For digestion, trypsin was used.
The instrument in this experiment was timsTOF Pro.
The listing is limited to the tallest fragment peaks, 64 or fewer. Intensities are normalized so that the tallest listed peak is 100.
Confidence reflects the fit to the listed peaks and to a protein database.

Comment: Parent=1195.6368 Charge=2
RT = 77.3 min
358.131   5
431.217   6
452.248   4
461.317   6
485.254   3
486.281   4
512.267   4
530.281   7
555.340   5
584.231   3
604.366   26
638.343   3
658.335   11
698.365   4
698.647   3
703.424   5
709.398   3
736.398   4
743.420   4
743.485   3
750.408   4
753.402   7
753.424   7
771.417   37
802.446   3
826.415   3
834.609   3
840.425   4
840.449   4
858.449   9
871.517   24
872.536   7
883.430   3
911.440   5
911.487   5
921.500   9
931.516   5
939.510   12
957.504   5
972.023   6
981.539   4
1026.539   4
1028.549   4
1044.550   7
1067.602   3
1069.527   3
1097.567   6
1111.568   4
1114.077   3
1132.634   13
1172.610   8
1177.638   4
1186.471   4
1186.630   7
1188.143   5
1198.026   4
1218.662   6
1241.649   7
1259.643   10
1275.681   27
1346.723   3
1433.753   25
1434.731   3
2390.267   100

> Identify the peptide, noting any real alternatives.
TISEVQLSVSAGSPYPAVGSLTVK [99%]

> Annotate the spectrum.
2390.267: parent | 771.417: b7 | 1275.681: y13 | 604.366: y6 | 1433.753: y15 | 871.517: y9 | 939.510: b9-H2O | 658.335: b6 | 1259.643: b13 | 858.449: b8 | 1172.610: b12 | 1186.630: parent-H2O++ | 530.281: b5 | 753.402: b7-H2O | 1044.550: b10 | 1097.567: b11-H2O | 1218.662: y12 | 972.023: y20-NH3++ | 703.424: y7 | 840.449: b8-H2O | 512.267: b5-H2O | 1026.539: b10-H2O | 743.420: a7 | 1346.723: y14 | 638.343: y13++

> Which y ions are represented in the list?
y6, y7, y9, y12, y13, y14 and y15.

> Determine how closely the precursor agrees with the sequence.
Expected m/z 1195.6443; deviation -6.3 ppm.

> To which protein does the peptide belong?
Complement C4 (C4, P01030), residues 438 to 461 (shared; other genes: 1).